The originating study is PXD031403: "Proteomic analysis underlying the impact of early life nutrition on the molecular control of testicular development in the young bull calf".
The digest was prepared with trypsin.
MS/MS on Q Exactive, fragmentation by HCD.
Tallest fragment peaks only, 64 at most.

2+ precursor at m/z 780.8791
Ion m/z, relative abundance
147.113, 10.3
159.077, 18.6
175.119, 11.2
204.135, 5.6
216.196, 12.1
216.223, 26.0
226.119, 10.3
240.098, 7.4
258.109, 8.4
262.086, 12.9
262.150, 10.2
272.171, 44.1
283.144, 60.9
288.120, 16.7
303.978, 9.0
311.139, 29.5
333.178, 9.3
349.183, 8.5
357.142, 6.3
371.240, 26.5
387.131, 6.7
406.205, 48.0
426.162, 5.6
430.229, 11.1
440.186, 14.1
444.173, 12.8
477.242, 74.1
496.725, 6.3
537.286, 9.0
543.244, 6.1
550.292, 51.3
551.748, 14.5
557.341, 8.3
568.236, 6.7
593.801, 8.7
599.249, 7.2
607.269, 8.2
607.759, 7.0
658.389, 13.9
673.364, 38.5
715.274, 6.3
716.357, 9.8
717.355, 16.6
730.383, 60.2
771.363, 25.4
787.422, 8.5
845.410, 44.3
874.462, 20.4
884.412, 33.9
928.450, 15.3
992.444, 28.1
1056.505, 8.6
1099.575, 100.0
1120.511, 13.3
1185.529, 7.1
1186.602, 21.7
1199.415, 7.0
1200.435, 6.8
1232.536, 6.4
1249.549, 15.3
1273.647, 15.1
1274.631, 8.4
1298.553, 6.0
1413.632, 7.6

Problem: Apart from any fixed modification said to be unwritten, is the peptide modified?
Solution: No, none.

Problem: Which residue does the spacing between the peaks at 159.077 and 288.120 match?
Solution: Delta = 129.043; match: glutamate (E) (residue mass 129.043).

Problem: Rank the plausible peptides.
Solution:
1) SAESSPQSETSVVPR, probability 99%

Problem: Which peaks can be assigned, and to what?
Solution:
  159.077 b2
  175.119 y1
  272.171 y2
  288.120 b3
  357.142 b4-H2O
  371.240 y3
  444.173 b5-H2O
  543.244 internal PQSET
  550.292 y10++
  557.341 y5
  593.801 y11++
  658.389 y6
  874.462 y8
  1099.575 y10
  1186.602 y11
  1273.647 y12

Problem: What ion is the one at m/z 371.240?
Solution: What appears at m/z 371.240 is y3, namely the last 3 residues (VPR), charge 1+.

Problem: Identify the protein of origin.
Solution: Golgin A4 (GOLGA4, A0A3Q1N365), residues 1745 to 1759.

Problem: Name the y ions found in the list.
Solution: y1, y2, y3, y5, y6, y8, y10, y11 and y12.

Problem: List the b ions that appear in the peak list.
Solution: b2 and b3.